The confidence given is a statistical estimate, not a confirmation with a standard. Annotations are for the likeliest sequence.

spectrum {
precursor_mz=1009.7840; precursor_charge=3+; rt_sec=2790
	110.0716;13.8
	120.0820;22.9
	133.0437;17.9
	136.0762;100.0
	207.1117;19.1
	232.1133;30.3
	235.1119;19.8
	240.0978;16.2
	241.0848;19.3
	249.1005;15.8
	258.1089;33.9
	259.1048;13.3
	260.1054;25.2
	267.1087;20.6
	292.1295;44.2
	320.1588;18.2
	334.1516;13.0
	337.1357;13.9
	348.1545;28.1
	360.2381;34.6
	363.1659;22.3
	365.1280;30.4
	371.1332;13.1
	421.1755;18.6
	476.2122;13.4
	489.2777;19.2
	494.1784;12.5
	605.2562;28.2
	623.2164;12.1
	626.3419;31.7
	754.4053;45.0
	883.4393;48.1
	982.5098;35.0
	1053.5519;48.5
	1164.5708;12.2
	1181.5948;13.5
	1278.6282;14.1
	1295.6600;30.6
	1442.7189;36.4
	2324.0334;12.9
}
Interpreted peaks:
- imm. H, 110.0716
- imm. F, 120.0820
- imm. C(cam), 133.0437
- imm. Y, 136.0762
- int VC(+57.02)-CO, 232.1133
- int QE-H2O, 240.0978
- int HE-H2O, 249.1005
- int QE, 258.1089
- int VC(+57.02), 260.1054
- int HE, 267.1087
- int YQ, 292.1295
- a3, 320.1588
- b3, 348.1545
- y3, 360.2381
- int AYQ, 363.1659
- int C(+57.02)GF, 365.1280
- int YQE, 421.1755
- b4, 476.2122
- y4, 489.2777
- b5, 605.2562
- y5, 626.3419
- y6, 754.4053
- y7, 883.4393
- y8, 982.5098
- y9, 1053.5519
- y10-NH3, 1164.5708
- y10, 1181.5948
- y11-NH3, 1278.6282
- y11, 1295.6600
- y12, 1442.7189
- y19, 2324.0334
Top hit: (+42.01)-AAYQEVC(+57.02)VC(+57.02)GFEEFNQAVEQHEGKR
How sure: 99%
Elemental formula: C129H191N37O44S2
Monoisotopic mass: 3026.3287 Da
Bond coverage: 14 of 24
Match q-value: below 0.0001
Protein's organism: Oryctolagus cuniculus
Precursor neutral mass: 3026.330 Da

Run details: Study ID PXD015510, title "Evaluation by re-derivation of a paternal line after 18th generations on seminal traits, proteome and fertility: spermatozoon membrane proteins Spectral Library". The sample was prepared from Oryctolagus cuniculus cuniculus. The study asks whether 18 generations of selection for daily growth in a paternal rabbit line changed seminal traits, seminal plasma and sperm proteome, and fertility, comparing two groups re-derived from vitrified embryos. This dataset is the spectral library for spermatozoon membrane proteins, built from a pool of all membrane samples. Sample details: strain: paternal line R; material: spermatozoa. The digestion used trypsin. The measurements were made on TripleTOF 5600.